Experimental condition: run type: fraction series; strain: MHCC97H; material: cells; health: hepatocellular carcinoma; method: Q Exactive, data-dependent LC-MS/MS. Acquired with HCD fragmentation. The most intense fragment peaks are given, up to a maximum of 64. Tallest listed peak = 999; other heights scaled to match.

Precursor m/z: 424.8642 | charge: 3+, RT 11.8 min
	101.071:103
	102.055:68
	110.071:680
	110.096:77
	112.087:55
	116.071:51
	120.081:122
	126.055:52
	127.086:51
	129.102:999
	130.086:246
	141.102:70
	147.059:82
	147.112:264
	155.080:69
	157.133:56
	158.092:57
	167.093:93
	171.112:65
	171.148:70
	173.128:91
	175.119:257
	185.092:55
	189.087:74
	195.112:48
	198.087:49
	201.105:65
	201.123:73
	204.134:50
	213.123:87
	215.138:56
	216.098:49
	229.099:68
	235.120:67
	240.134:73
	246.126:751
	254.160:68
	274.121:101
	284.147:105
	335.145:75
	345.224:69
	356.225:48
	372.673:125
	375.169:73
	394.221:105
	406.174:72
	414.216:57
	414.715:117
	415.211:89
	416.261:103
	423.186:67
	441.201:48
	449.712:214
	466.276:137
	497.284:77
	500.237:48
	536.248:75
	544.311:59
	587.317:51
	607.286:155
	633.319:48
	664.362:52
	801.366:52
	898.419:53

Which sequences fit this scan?
(+43.01)-MVTPGHAC(+57.02)TQK [99%]

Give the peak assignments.
129.10 (y1-H2O) | 246.13 (a2) | 110.07 (immonium H) | 147.11 (y1) | 130.09 (y1-NH3) | 449.71 (y8 2+) | 607.29 (y5) | 372.67 (y6 2+) | 101.07 (immonium Q) | 274.12 (b2) | 147.06 (a1) | 536.25 (y4) | 375.17 (b3) | 898.42 (y8) | 801.37 (y7) | 441.20 (y8-NH3 2+) | 500.24 (y9 2+)

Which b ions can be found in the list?
b2 and b3.

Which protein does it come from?
Fructose-bisphosphate aldolase A (ALDOA, P04075), residues 233 to 243.